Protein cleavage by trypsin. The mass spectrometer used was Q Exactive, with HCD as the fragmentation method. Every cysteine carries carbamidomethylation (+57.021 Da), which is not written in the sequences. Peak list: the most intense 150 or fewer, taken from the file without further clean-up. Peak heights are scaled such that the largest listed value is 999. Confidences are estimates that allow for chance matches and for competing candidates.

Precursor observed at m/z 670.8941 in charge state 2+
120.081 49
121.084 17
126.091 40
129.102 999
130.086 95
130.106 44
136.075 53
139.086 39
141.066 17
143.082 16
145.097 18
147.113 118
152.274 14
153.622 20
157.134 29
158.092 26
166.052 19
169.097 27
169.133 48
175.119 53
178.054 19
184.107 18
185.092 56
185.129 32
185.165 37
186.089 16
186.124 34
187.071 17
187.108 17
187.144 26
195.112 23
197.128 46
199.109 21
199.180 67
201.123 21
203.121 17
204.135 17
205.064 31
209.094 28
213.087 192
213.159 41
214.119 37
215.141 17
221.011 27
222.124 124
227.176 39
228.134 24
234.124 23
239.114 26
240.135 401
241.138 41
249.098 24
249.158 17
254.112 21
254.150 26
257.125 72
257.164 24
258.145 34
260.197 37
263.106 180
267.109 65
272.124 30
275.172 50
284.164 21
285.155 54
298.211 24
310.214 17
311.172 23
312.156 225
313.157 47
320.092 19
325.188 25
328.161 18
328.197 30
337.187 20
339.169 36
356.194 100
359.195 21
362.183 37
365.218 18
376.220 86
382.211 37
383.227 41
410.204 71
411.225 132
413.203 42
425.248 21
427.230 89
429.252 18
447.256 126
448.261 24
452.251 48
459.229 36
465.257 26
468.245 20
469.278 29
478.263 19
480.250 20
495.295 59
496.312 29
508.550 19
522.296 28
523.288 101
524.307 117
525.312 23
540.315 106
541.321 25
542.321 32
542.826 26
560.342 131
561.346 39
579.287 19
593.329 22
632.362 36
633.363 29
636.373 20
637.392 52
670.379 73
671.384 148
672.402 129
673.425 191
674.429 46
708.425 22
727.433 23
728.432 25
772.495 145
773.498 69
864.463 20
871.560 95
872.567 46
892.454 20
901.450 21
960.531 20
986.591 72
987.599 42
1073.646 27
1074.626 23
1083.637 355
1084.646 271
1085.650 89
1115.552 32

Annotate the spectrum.
m/z 147.113: y1
m/z 275.172: y3
m/z 376.220: y4
m/z 447.256: y5
m/z 560.342: y6
m/z 673.425: y7
m/z 772.495: y8
m/z 871.560: y9
m/z 986.591: y10
m/z 1083.637: y11
m/z 542.321: y11++
m/z 258.145: b2
m/z 129.102: y1-H2O
m/z 130.086: y1-NH3
m/z 201.123: y2-NH3
m/z 359.195: y4-NH3
m/z 240.135: b2-H2O
m/z 337.187: b3-H2O
m/z 298.211: internal-IIA
m/z 312.156: internal-PDV
m/z 411.225: internal-PDVV
m/z 524.307: internal-PDVVI
m/z 637.392: internal-PDVVII
m/z 130.106: y1-H2O iso1
m/z 241.138: b2-H2O iso1
m/z 313.157: internal-PDV iso1
m/z 448.261: y5 iso1
m/z 525.312: internal-PDVVI iso1
m/z 542.826: y11++ iso1
m/z 561.346: y6 iso1
m/z 674.429: y7 iso1
m/z 773.498: y8 iso1
m/z 872.567: y9 iso1
m/z 987.599: y10 iso1
m/z 1084.646: y11 iso1
m/z 1085.650: y11 iso2

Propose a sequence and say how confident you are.
EKPDVVIIATGAK (very strong, 99%)

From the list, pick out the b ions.
b2.

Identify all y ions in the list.
y1, y3, y4, y5, y6, y7, y8, y9, y10 and y11.

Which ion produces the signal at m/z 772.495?
m/z 772.495 is labelled y8, which refers to the last 8 residues (VIIATGAK), charge 1+.

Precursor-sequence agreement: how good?
Theoretical m/z 670.8928; mass error +1.9 ppm.